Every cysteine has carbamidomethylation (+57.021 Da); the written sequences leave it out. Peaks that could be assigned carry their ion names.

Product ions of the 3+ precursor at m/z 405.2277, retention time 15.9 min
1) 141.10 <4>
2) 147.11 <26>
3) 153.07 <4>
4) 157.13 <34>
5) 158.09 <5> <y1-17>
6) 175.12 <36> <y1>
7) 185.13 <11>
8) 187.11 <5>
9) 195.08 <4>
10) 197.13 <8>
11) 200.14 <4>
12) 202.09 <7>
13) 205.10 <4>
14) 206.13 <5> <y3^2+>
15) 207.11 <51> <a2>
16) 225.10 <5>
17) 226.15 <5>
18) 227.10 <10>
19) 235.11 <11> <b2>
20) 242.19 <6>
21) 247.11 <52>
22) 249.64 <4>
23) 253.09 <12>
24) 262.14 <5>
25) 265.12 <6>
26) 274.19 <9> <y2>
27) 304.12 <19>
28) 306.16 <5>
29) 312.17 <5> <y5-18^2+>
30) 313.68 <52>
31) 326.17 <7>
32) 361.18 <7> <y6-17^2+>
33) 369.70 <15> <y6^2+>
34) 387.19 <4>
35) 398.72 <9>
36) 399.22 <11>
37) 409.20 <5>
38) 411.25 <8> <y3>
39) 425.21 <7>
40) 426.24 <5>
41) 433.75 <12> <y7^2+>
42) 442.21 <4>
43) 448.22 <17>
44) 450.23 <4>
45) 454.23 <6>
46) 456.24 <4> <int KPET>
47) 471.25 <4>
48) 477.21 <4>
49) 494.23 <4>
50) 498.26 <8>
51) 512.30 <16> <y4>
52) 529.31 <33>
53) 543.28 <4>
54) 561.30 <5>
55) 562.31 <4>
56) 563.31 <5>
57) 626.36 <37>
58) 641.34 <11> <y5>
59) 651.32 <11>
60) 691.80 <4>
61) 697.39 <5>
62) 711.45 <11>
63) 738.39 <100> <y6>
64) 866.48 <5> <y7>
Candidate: YAIKPETHVR, probability 99%
Calculated monoisotopic mass: 1212.6615 Da
Matched intensity: 37%
Bond coverage: 8 of 9
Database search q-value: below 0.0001
Measured neutral mass: 1212.661 Da

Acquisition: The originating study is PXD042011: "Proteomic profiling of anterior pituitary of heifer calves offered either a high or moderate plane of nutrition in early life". Biological source: Bos taurus. Sample conditions: material: anterior pituitary; time: 21 weeks of age. Digestion of the proteins employed trypsin. Mass spectrometer: Q Exactive HF. Fragmentation method: HCD.